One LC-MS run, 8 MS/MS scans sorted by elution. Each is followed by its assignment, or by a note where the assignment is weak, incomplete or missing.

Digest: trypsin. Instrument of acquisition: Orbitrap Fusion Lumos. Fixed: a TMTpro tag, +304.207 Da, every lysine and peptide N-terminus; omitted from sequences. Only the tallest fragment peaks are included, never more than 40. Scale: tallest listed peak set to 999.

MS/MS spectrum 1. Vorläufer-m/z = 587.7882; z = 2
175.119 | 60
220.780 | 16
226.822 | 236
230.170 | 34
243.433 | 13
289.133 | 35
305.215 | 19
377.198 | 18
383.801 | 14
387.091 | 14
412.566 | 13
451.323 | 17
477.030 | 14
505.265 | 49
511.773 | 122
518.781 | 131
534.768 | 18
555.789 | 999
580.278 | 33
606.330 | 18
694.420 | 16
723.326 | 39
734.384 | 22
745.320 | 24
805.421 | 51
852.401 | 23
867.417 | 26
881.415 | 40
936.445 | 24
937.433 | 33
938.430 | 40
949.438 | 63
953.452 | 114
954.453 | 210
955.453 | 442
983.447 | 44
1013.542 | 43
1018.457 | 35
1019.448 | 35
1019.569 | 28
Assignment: M[Oxidation]MSQAMR
Match confidence: high
Elemental formula: C40[13C]7H84N12[15N]2O14S3 | Mass error: -0.9 ppm | Share of listed intensity explained: 42% | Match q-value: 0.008 | Measured neutral mass: 1173.562 Da
Marked peaks:
175.119,y1
289.133,y2-NH3
305.215,whole tag
377.198,y3
505.265,y4
555.789,p-CH4SO(2+)
723.326,y6
734.384,b4-CH4SO
805.421,b5-CH4SO
852.401,b5-NH3
983.447,b6-NH3

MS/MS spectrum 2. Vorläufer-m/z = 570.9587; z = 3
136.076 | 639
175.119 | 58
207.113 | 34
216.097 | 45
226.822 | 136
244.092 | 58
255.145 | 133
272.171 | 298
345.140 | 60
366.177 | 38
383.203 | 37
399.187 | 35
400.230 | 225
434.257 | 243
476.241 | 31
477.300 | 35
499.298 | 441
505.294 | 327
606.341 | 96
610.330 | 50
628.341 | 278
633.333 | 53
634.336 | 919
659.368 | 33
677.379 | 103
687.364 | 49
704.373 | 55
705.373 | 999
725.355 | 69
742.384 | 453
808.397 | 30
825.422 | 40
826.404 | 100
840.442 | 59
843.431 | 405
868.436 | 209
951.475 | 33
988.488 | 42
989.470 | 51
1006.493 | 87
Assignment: EAEAYTNEVQPR
Match confidence: very high
Elemental formula: C67[13C]7H116N18[15N]2O26 | Mass error: -0.1 ppm | Share of listed intensity explained: 94% | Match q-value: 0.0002 | Measured neutral mass: 1709.854 Da
Marked peaks:
136.076,Imm-Y
175.119,y1
216.097,int TN
244.092,int NE
255.145,y2-NH3
272.171,y2
345.140,int TNE
383.203,y3-NH3
400.230,y3
434.257,b1
477.300,a2
499.298,y4
505.294,b2
606.341,a3
610.330,y5-H2O
628.341,y5
634.336,b3
677.379,a4
687.364,b4-H2O
705.373,b4
725.355,y6-NH3
742.384,y6
825.422,y7-H2O
826.404,y7-NH3
840.442,a5
843.431,y7
868.436,b5
951.475,b6-H2O
988.488,y8-H2O
989.470,y8-NH3
1006.493,y8

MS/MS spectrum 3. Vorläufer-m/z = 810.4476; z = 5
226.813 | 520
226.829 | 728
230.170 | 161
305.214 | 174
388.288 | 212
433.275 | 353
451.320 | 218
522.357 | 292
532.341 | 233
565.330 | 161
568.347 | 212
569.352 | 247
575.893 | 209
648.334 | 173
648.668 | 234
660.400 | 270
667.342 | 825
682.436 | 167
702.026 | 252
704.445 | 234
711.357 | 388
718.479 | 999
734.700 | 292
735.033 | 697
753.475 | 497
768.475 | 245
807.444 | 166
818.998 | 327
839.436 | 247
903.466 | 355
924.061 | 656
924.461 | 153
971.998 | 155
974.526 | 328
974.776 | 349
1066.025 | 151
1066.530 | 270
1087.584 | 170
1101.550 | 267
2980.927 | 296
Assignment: QVQQPVMDRYQQHGMAPLTQEQKPVAK
Match confidence: very high
Elemental formula: C159[13C]21H294N44[15N]6O50S2 | Mass error: +1.2 ppm | Share of listed intensity explained: 62% | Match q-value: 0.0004 | Measured neutral mass: 4047.202 Da
Marked peaks:
305.214,whole tag
433.275,b1
451.320,y1
522.357,y2
532.341,b2
575.893,y5(2+)
648.334,b13(3+)
648.668,b13(3+) M+1
660.400,b3
667.342,b14(3+)
704.445,y7(2+)
718.479,y4
734.700,b16(3+)
735.033,b16(3+) M+1
768.475,y8(2+)
818.998,y9(2+)
839.436,b11(2+)
903.466,b12(2+)
924.061,y11(2+)
971.998,b13(2+)
1066.025,b15(2+)
1066.530,b15(2+) M+1
1087.584,y23(3+)
1101.550,b16(2+)

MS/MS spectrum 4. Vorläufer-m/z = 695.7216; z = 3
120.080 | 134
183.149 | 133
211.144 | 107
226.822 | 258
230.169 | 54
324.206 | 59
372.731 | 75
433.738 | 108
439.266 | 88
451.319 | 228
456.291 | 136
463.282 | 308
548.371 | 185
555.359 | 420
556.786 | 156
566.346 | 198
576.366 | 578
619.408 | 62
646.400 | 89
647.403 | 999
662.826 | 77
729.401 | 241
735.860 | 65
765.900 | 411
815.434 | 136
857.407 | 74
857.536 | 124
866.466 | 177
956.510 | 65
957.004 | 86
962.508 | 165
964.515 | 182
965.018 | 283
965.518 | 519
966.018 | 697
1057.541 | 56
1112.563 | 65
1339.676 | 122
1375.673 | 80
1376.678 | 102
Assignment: ATLRPGQWSNDVPALR
Match confidence: high
Elemental formula: C86[13C]7H150N26[15N]2O26 | Mass error: -1.0 ppm | Share of listed intensity explained: 17% | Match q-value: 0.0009 | Measured neutral mass: 2084.143 Da
Marked peaks:
439.266,y4-NH3
456.291,y4
555.359,y5
765.900,b11(2+)
815.434,b12(2+)
1057.541,y9
1339.676,y12

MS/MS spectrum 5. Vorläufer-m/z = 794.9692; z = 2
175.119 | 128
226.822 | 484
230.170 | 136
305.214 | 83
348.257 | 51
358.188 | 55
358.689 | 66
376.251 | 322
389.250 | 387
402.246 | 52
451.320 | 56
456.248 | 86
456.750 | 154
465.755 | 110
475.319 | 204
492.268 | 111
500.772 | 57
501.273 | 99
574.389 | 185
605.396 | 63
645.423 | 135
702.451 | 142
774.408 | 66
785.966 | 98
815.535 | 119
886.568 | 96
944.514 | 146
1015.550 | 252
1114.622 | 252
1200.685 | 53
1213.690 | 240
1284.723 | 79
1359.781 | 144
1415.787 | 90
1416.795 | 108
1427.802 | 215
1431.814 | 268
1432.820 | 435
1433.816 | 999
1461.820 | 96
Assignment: AVVAGLAQADTLR
Match confidence: very high
Elemental formula: C63[13C]7H122N18[15N]2O21 | Mass error: -1.9 ppm | Share of listed intensity explained: 44% | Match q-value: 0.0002 | Measured neutral mass: 1587.924 Da
Marked peaks:
175.119,y1
305.214,whole tag
348.257,a1
376.251,b1
389.250,y3
475.319,b2
574.389,b3
645.423,b4
702.451,b5
774.408,y7
785.966,p-H2O(2+)
815.535,b6
886.568,b7
944.514,y9
1015.550,y10
1114.622,y11
1200.685,b10
1213.690,y12
1284.723,b11-NH3

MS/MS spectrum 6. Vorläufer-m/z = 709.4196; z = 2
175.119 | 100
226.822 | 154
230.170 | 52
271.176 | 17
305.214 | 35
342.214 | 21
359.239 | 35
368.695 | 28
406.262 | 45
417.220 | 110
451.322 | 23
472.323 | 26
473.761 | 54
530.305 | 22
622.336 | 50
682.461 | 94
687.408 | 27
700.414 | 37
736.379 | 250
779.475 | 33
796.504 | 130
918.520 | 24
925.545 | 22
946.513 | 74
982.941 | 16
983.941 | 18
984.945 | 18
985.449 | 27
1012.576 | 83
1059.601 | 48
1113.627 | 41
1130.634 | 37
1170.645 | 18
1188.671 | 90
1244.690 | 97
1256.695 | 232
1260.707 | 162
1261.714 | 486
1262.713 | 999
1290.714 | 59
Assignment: TSENPLLALR
Match confidence: very high
Elemental formula: C56[13C]7H109N15[15N]2O19 | Mass error: -1.0 ppm | Share of listed intensity explained: 30% | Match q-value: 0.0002 | Measured neutral mass: 1416.825 Da
Marked peaks:
175.119,y1
271.176,y2-NH3
305.214,whole tag
342.214,y3-NH3
359.239,y3
406.262,b1
472.323,y4
622.336,b3
682.461,y6
700.414,p-H2O(2+)
736.379,b4
779.475,y7-NH3
796.504,y7
918.520,a6
925.545,y8
946.513,b6
1012.576,y9
1059.601,b7
1130.634,b8

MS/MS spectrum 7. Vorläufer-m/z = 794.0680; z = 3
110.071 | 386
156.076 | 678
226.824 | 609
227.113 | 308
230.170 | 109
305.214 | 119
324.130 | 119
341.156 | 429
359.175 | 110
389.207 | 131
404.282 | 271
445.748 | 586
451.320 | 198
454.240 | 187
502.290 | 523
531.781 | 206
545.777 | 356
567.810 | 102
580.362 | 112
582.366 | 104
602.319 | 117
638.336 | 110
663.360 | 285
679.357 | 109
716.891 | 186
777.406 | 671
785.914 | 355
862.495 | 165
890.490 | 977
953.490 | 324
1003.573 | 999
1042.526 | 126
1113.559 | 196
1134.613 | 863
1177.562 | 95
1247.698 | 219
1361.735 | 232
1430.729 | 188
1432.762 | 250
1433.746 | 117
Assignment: LTFDGDHLATIVNM[Oxidation]ENNR
Match confidence: low
Measured neutral mass: 2379.182 Da
Marked peaks:
110.071,Imm-H
305.214,whole tag
545.777,b7(2+)
602.319,b8(2+)
679.357,b10-H2O(2+)
953.490,b6
1042.526,y9-CH4SO
1113.559,y10-CH4SO
1177.562,y10

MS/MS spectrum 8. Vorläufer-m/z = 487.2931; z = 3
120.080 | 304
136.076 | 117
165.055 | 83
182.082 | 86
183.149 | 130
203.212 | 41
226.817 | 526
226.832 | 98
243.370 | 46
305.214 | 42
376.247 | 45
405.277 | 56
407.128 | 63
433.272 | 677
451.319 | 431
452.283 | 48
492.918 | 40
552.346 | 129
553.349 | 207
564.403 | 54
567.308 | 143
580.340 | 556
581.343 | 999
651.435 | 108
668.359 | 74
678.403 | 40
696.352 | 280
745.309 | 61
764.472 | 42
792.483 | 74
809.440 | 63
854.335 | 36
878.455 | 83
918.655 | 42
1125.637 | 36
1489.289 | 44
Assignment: FDELSLK
Match confidence: very high
Elemental formula: C55[13C]14H112N10[15N]4O19 | Mass error: -0.3 ppm | Share of listed intensity explained: 28% | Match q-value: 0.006 | Measured neutral mass: 1458.857 Da
Marked peaks:
120.080,Imm-F
305.214,whole tag
451.319,y1
452.283,b1
564.403,y2
567.308,b2
651.435,y3
668.359,a3
696.352,b3
809.440,b4
878.455,b5-H2O